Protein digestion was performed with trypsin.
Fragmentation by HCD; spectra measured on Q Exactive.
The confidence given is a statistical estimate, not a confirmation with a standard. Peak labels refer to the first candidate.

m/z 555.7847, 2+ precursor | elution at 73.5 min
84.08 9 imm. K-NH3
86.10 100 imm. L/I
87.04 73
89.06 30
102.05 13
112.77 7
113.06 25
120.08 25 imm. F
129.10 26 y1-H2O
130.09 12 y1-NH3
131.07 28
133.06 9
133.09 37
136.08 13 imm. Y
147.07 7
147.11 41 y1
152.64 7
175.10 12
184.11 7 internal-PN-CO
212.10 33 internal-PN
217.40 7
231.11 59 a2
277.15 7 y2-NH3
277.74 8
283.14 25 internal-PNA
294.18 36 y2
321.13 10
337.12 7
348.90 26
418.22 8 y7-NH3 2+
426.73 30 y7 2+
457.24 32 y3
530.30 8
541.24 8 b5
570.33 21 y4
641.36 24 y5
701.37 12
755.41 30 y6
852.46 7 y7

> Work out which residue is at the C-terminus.
Residue: lysine (K).

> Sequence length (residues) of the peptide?
9 residues long.

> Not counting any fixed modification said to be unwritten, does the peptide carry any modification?
Yes, cyclisation to pyroglutamate on the N-terminus.

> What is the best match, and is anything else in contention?
  [Gln->pyro-Glu]-QFPNALYFK - near certain

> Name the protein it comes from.
N-terminal acetyltransferase B complex subunit MDM20 (MDM20, Q12387), residues 31 to 39.

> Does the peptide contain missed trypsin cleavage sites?
The peptide contains none.

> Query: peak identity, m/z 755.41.
m/z 755.41 is y6: the last 6 residues (NALYFK), charge 1+.